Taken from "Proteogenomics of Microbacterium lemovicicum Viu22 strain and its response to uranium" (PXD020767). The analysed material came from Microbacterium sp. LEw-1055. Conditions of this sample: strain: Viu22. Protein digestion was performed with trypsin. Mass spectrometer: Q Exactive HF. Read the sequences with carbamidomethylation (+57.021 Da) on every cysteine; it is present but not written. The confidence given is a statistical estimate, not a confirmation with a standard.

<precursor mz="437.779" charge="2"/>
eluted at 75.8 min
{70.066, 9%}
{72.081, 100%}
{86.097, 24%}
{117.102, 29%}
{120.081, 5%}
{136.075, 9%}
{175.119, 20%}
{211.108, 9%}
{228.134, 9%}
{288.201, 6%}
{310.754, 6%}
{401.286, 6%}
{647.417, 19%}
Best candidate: VQFVILR
Match probability: 98%
Formula: C42H71N11O9; Calculated mass: 873.5436 Da; Matched intensity: 79%; Bonds covered: 4 of 6
Ions assigned:
y1+	175.119
y2+	288.201
y3+	401.286
y5+	647.417
b2+	228.134
b2-NH3+	211.108
V immonium	72.081
L/I immonium	86.097
F immonium	120.081